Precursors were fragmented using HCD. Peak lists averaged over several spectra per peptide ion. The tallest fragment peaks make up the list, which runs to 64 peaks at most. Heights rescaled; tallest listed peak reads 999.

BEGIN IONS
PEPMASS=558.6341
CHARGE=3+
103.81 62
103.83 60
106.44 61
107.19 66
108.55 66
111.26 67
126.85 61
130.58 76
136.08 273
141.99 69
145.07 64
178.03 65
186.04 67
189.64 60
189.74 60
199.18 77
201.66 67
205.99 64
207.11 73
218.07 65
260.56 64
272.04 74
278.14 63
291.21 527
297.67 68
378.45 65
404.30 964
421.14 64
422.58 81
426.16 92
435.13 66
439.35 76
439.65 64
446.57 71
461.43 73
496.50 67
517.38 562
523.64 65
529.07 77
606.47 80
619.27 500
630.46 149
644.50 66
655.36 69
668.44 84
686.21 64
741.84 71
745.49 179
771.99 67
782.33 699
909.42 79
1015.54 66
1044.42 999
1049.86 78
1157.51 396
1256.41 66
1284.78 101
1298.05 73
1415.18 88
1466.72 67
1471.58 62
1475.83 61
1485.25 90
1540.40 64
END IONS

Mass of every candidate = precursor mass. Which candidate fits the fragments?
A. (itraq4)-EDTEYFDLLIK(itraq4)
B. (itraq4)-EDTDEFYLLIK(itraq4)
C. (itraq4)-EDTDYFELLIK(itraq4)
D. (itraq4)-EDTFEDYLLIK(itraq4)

A, sequence (itraq4)-EDTEYFDLLIK(itraq4).

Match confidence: very strong, 99%
Fragment ions: [(136.08, "Imm-Y"), (291.21, "y_1"), (404.30, "y_2"), (426.16, "internal YFD"), (517.38, "y_3"), (619.27, "b_4"), (630.46, "y_4"), (745.49, "y_5"), (782.33, "b_5"), (1044.42, "b_7"), (1157.51, "b_8")]